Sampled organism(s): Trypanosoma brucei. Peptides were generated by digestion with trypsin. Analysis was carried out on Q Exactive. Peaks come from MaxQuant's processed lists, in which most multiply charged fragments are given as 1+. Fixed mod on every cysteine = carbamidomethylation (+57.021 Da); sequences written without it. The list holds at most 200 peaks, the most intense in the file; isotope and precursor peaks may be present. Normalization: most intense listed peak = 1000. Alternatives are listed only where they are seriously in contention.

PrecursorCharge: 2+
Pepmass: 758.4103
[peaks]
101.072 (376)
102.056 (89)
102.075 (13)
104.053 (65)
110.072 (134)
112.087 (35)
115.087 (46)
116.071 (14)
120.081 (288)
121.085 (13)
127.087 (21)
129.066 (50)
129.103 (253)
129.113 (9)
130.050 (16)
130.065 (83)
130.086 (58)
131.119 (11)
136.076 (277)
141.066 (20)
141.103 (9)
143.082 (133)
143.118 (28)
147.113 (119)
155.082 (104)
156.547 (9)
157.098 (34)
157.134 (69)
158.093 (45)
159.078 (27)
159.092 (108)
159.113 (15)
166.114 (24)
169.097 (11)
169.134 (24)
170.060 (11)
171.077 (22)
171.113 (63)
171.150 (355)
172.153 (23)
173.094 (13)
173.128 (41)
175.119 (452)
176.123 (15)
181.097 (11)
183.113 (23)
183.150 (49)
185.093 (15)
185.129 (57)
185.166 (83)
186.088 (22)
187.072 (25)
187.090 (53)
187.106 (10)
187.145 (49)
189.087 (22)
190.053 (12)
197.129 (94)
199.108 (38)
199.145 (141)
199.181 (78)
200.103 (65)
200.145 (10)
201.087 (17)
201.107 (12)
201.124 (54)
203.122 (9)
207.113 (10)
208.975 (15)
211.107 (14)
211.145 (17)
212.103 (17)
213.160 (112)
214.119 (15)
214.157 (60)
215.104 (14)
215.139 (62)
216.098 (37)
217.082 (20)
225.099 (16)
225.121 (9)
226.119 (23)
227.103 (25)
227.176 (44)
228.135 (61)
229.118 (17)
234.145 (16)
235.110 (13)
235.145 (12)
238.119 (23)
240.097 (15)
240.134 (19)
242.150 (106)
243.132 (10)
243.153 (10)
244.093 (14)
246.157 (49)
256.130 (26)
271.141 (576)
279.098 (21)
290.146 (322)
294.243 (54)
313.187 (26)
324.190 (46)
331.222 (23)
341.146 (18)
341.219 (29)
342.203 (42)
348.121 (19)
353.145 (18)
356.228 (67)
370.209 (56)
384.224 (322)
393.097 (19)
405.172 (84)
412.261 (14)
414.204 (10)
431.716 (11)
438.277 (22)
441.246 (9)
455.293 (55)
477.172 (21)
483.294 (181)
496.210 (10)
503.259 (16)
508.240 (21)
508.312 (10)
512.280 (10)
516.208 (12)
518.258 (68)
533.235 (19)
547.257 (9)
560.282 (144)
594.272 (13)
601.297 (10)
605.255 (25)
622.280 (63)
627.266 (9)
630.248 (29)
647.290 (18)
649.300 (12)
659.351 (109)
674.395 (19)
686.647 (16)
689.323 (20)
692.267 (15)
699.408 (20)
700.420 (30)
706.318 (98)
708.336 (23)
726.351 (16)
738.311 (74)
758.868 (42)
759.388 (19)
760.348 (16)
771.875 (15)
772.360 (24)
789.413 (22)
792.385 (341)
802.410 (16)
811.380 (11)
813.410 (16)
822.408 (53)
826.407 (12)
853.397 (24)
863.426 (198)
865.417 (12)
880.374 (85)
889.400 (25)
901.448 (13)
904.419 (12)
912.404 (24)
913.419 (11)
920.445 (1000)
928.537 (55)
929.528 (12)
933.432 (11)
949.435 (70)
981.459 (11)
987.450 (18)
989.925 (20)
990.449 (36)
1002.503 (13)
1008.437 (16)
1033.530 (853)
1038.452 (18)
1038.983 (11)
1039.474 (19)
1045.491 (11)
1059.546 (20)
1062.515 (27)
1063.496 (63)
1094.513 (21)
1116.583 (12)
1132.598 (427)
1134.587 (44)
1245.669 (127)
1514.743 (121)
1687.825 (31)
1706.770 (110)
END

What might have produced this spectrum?
AAQIVIGAGINMAMR - 99%

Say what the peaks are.
Imm-Q 101.072; Imm-Q 13C 102.075; Imm-M 104.053; Imm-R-NH3 112.087; a2 115.087; internal GA 129.066; Imm-R 129.113; b2 143.082; internal IG-CO 143.118; y1-NH3 158.093; internal IG 171.113; y1 175.119; y1 13C 176.123; internal IV-CO 185.166; internal GAG 186.088; internal AQ 200.103; internal AQ 13C 201.107; internal IV 213.160; internal QI-CO 214.157; internal IN 228.135; internal QI 242.150; internal QI 13C 243.153; b3 271.141; internal AQI 313.187; internal QIV 341.219; a4 356.228; b4 384.224; b5 483.294; y4 508.240; y5-NH3 605.255; y5 622.280; y7 792.385; y8 863.426; y9 920.445; y10 1033.530; y11 1132.598

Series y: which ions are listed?
y1, y4, y5, y7, y8, y9, y10 and y11.

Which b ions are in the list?
b2, b3, b4 and b5.